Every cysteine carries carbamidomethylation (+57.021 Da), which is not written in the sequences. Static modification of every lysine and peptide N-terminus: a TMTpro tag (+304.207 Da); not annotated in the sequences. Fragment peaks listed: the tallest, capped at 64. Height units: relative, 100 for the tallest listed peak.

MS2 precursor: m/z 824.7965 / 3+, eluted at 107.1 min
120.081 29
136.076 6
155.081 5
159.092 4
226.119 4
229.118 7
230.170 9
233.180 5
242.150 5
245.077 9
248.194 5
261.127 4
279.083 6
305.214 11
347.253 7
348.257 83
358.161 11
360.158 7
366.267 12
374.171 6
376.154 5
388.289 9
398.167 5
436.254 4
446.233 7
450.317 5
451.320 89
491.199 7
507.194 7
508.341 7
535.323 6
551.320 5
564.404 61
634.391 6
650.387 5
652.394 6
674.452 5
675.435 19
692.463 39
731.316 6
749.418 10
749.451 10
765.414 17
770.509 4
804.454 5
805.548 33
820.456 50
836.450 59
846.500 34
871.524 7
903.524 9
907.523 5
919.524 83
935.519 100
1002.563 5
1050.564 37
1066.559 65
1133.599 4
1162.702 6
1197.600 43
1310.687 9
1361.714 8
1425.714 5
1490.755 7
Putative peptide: M[Oxidation]VVDAVMMLDELLQLK
Estimated confidence: 0.40
Competing matches: MVVDAVMM[Oxidation]LDELLQLK (prob. 0.30); MVVDAVM[Oxidation]MLDELLQLK (prob. 0.25)
Measured neutral mass: 2471.368 Da
Annotated peaks under the best match:
935.519 → b6
451.320 → y1
1066.559 → b7
564.404 → y2
836.450 → b5
1197.600 → b8
692.463 → y3
805.548 → y4
675.435 → y3-NH3
765.414 → b4
358.161 → int. LDE
305.214 → whole tag
1310.687 → b9
245.077 → int. DE
1361.714 → b10-CH4SO
1490.755 → b11-CH4SO
871.524 → b6-CH4SO
360.158 → int. MLD
229.118 → int. LD
491.199 → int. MMLD
1162.702 → y7
1002.563 → y15-NH3++
551.320 → b2
650.387 → b3
242.150 → int. LQ
674.452 → y3-H2O
1425.714 → b10
907.523 → a6
1133.599 → b8-CH4SO

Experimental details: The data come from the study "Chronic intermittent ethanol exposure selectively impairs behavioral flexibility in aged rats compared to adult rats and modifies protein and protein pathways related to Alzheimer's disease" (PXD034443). The sample was prepared from Rattus norvegicus. Experimental condition: material: hippocampus; time: aged (70 weeks old at start); tmt mix: ethanol gavage and water gavage rats; fraction: 14. The peptides come from proteins digested with trypsin. MS used: Q Exactive HF.